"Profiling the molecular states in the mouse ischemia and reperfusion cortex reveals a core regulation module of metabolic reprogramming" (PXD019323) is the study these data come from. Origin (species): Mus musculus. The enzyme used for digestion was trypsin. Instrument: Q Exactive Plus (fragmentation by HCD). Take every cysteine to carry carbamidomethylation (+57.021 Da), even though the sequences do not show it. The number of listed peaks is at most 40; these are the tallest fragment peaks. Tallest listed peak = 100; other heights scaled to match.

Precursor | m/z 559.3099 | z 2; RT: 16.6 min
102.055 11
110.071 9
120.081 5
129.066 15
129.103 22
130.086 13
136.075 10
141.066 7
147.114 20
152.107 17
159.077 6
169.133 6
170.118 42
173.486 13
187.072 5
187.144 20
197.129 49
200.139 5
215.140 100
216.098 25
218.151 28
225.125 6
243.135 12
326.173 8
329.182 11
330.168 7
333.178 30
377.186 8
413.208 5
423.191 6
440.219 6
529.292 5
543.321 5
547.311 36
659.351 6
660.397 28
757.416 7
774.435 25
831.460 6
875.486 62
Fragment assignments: a1 102.055, y1-H2O 129.103, y1-NH3 130.086, y1 147.114, int. DA-CO 159.077, int. DA 187.072, y2-H2O 200.139, a2 215.140, int. TN 216.098, y2 218.151, b2-H2O 225.125, b2 243.135, b3-H2O 326.173, int. ITN 329.182, int. K(hib)D 330.168, y3 333.178, b4-H2O 440.219, y4 547.311, y5 660.397, y6-NH3 757.416, y6 774.435, y7 875.486
Peptide: EITNLK(hib)DAK - 90%
Protein's organism: Mus musculus
Residues the ladder does not order: E1-I2